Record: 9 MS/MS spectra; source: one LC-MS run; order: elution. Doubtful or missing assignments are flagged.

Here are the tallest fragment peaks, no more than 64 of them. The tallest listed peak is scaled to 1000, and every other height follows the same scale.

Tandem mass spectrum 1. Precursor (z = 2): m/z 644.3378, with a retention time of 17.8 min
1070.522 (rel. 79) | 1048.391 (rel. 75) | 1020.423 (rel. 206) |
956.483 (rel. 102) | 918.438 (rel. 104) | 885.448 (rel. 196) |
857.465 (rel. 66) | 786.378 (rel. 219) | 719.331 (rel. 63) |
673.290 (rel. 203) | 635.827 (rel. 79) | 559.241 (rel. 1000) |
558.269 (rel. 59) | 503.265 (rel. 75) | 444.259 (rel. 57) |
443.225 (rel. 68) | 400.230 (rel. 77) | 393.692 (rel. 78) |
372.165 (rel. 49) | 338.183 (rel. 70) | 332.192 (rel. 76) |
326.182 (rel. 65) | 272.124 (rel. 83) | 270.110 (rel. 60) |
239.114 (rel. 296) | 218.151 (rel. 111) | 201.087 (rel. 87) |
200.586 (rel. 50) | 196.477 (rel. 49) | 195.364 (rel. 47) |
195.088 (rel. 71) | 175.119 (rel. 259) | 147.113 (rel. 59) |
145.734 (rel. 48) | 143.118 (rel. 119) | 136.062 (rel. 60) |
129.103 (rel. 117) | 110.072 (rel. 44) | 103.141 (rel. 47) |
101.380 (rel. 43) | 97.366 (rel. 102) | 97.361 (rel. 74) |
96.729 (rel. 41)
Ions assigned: nothing assigned
Suggested sequence: unknown
Neutral mass: 1286.661 Da

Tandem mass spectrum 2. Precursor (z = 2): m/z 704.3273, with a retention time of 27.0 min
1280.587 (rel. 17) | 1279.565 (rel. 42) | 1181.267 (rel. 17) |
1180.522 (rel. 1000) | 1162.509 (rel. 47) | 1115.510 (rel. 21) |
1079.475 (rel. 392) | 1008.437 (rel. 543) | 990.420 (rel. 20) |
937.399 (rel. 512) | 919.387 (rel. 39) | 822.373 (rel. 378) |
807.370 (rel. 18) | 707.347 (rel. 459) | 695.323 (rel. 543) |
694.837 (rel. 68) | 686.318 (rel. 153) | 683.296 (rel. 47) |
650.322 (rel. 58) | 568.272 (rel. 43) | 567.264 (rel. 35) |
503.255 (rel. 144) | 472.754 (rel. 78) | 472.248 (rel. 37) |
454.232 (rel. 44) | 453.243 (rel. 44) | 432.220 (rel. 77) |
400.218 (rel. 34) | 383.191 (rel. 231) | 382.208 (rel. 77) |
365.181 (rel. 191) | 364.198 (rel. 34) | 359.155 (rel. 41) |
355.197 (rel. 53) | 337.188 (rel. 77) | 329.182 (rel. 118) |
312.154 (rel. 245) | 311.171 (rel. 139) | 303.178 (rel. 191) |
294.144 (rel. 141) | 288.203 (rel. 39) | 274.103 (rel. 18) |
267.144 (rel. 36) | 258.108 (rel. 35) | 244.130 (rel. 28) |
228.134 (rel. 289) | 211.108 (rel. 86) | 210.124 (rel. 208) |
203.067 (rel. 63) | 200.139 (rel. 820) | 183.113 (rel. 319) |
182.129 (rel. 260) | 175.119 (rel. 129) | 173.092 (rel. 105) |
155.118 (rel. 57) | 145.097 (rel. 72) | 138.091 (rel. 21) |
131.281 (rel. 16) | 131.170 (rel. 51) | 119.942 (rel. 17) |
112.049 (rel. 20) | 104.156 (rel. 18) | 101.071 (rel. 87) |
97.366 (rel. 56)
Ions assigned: nothing assigned
Suggested sequence: no peptide assigned
Neutral mass: 1406.640 Da

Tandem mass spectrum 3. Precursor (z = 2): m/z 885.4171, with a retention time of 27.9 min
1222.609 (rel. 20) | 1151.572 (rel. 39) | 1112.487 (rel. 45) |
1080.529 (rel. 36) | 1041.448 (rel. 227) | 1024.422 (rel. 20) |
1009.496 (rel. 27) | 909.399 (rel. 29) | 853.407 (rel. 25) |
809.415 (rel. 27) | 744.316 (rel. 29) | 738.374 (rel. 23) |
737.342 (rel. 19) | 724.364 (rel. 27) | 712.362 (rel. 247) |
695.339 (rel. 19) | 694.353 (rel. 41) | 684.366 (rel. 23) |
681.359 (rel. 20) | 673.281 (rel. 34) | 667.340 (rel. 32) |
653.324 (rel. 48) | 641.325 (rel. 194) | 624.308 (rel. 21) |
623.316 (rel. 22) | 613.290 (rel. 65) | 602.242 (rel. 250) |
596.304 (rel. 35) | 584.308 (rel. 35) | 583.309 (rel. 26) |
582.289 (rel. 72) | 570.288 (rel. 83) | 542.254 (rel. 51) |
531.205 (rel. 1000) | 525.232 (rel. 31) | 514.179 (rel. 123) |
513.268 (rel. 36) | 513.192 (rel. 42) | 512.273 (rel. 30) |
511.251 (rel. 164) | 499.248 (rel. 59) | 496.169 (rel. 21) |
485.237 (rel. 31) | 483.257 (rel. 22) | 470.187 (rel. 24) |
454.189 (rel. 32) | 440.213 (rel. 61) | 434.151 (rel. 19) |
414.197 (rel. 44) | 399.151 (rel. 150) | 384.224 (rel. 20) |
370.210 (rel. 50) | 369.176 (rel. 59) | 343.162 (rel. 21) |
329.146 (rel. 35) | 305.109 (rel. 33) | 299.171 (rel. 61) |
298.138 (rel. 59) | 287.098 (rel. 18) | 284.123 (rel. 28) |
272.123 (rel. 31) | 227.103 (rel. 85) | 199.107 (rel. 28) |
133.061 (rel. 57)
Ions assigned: b4+ (329.146), b8++ (414.197), y5-H2O+ (499.248), y6-H2O+ (596.304)
Suggested sequence: AAADLNDRVDDPAIQDA
P(correct): 40%
Neutral mass: 1768.820 Da

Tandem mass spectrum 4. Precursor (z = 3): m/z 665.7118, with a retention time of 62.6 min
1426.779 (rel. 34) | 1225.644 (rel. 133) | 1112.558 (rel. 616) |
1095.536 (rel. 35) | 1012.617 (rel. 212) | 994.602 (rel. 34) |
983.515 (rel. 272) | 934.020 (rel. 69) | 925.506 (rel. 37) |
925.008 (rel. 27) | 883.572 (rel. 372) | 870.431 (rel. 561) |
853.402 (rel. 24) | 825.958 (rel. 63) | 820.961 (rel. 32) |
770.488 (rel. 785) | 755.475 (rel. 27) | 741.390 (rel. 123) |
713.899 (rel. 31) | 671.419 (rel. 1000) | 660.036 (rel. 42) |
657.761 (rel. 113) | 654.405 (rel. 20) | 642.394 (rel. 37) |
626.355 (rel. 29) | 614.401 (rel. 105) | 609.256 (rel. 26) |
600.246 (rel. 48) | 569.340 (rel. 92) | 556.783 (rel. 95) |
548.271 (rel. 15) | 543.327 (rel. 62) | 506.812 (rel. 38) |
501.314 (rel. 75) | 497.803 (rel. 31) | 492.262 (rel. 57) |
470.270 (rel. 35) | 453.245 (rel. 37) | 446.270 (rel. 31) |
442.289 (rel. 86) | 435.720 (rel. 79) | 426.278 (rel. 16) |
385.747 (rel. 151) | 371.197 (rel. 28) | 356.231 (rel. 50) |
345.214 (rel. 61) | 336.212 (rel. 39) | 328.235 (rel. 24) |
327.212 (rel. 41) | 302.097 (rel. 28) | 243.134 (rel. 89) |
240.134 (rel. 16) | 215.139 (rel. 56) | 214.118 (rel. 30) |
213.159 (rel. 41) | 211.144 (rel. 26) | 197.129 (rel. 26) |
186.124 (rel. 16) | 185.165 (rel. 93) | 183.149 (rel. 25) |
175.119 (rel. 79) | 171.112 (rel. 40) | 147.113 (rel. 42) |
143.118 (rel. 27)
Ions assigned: nothing assigned
Suggested sequence: none found
Neutral mass: 1994.114 Da

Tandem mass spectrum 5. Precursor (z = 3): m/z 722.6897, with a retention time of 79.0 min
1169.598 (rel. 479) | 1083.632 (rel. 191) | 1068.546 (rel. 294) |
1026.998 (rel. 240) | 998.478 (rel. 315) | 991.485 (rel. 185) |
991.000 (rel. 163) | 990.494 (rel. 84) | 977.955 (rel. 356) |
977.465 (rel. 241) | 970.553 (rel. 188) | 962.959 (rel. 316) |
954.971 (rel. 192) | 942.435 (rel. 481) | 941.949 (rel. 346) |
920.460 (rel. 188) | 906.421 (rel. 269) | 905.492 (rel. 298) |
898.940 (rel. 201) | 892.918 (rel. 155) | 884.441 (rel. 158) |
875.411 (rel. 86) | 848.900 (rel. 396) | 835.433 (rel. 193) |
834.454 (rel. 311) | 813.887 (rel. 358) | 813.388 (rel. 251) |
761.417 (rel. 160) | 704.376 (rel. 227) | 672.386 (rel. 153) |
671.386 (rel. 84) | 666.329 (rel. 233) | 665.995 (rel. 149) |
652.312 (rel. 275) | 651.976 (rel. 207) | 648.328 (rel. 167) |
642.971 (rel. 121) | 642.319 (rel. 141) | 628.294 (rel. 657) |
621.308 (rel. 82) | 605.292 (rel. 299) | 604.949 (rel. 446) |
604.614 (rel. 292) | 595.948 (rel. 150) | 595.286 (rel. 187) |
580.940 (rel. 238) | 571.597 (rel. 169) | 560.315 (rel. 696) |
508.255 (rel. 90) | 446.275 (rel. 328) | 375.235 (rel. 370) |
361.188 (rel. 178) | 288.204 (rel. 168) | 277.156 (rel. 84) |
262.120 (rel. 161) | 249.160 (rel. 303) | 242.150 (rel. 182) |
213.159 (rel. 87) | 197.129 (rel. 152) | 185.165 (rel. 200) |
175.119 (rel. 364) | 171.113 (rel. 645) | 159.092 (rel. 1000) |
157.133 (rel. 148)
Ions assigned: nothing assigned
Suggested sequence: not identified
Neutral mass: 2165.047 Da

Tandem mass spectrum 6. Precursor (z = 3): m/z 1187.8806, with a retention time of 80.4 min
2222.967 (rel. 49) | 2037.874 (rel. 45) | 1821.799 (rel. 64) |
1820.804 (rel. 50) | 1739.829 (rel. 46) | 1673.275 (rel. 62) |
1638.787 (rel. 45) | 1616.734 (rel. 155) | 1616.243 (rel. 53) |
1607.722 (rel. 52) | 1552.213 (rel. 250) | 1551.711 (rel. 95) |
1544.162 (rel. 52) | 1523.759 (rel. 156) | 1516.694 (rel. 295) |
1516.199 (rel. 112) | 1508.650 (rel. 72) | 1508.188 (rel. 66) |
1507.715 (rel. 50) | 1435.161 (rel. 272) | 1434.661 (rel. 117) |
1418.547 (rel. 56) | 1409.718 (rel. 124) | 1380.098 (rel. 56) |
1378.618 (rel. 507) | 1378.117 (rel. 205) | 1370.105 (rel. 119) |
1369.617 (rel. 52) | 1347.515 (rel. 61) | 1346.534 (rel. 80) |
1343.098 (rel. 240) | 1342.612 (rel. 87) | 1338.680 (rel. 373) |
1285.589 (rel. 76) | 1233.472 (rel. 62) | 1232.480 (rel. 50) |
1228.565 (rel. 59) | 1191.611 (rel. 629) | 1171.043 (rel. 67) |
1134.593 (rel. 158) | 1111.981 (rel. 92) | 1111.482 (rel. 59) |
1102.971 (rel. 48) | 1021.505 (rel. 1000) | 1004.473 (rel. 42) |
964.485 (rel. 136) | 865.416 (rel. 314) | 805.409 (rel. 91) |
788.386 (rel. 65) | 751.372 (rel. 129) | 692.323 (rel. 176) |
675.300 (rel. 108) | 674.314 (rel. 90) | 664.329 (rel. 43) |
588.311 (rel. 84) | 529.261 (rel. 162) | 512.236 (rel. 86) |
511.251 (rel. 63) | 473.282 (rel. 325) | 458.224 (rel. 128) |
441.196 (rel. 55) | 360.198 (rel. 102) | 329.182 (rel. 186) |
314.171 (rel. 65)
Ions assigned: nothing assigned
Suggested sequence: no reliable match
Neutral mass: 3560.620 Da
Seems to contain ions of: TNLEAYIANNDRDSNETDNAFGIGVNYDLGGAR (3+), giving b3+ (329.182), y4+ (360.198), b4+ (458.224), y5+ (473.282), b5+ (529.261), y6+ (588.311), b6+ (692.323), y7+ (751.372), b7+ (805.409), y8+ (865.416), y9+ (964.485), y10+ (1021.505), y11+ (1134.593), y12+ (1191.611), y13+ (1338.680), y14+ (1409.718), y15+ (1523.759), y16+ (1638.787), y17+ (1739.829), b16+ (1820.804)

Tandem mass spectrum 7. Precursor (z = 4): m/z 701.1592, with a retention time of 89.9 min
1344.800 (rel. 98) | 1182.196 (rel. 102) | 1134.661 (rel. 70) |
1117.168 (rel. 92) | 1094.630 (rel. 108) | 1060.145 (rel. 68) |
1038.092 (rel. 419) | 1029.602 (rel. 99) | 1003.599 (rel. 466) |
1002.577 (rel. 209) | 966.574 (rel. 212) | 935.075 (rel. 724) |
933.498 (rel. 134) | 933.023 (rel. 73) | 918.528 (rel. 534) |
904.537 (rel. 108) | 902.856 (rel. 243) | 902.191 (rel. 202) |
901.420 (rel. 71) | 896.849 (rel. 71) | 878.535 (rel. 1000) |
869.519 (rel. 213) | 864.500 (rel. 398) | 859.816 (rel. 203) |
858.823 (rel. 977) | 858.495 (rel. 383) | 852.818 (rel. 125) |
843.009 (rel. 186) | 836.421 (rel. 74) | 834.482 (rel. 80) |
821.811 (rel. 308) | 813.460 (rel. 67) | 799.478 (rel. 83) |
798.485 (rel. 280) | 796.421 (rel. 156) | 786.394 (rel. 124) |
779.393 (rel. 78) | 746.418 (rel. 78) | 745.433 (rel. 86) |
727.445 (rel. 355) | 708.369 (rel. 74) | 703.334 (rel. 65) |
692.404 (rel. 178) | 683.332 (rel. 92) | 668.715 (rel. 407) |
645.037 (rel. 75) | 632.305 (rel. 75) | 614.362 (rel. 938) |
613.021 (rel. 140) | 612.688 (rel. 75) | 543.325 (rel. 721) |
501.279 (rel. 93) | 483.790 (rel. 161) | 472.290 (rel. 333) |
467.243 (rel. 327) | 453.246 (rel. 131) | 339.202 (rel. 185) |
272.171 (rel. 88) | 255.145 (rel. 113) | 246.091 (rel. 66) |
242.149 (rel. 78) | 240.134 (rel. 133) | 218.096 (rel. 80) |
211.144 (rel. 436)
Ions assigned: nothing assigned
Suggested sequence: not identified
Neutral mass: 2800.608 Da

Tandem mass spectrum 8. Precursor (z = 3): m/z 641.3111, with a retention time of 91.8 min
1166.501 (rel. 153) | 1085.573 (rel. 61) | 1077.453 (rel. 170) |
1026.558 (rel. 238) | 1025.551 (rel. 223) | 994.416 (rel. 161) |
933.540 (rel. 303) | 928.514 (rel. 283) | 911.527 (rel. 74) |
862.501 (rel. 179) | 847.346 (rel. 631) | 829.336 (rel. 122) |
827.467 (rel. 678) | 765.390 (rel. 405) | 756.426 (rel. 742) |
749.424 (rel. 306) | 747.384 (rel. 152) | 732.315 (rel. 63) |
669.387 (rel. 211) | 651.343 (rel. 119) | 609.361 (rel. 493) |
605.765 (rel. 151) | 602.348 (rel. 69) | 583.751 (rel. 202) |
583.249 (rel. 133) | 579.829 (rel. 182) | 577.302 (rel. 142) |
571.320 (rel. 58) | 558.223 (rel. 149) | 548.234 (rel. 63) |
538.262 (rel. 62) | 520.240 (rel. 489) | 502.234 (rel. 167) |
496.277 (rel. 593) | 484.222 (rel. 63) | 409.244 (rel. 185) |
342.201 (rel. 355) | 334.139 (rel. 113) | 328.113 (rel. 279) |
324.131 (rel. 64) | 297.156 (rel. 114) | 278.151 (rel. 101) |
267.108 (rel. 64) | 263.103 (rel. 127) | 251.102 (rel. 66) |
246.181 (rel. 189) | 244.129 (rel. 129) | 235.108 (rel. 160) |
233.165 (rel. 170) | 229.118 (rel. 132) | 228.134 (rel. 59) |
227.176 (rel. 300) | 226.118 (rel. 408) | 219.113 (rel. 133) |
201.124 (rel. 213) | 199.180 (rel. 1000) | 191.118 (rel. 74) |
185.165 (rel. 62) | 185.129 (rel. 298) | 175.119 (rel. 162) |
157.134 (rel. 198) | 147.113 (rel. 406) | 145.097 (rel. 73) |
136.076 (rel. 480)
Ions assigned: nothing assigned
Suggested sequence: no confident match
Neutral mass: 1920.911 Da
Seems to contain ions of: KDFEPNDFTAFISYVK (3+), giving y1+ (147.113), b2+ (244.129), y2+ (246.181), y3+ (409.244), y4+ (496.277), b4+ (520.240), y5+ (609.361), y6+ (756.426), y7+ (827.467), y8+ (928.514)

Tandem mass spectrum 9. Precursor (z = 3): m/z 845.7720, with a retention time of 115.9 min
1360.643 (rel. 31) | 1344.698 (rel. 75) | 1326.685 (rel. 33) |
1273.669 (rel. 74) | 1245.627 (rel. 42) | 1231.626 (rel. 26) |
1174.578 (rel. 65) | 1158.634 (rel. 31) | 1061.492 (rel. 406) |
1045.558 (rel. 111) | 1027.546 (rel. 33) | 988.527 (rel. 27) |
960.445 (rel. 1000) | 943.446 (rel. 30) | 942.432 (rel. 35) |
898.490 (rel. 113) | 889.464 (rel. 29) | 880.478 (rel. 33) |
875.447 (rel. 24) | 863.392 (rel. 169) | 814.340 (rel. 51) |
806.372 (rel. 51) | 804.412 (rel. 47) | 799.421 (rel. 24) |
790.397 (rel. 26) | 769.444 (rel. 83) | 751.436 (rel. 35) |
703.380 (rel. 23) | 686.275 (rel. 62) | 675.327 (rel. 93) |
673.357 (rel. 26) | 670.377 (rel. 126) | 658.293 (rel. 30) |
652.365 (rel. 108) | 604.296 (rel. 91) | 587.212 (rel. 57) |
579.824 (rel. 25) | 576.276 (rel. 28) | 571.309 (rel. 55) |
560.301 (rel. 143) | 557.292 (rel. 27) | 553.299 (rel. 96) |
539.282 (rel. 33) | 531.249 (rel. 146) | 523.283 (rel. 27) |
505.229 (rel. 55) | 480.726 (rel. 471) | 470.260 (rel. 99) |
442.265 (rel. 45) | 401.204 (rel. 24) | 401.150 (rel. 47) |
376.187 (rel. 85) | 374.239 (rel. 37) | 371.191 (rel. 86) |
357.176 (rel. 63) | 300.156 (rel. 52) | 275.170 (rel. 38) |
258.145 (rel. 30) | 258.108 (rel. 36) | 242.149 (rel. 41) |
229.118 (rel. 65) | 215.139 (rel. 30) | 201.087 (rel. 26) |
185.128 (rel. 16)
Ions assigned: nothing assigned
Suggested sequence: none found
Neutral mass: 2534.294 Da

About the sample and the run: This sample is of Paracoccus denitrificans SD1 origin. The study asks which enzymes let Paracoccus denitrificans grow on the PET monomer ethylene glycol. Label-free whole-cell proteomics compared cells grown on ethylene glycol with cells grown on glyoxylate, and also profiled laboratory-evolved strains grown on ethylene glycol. Sample conditions: material: cells. Digestion of the proteins employed trypsin. Acquisition details: instrument Orbitrap Exploris 480, fragmentation HCD.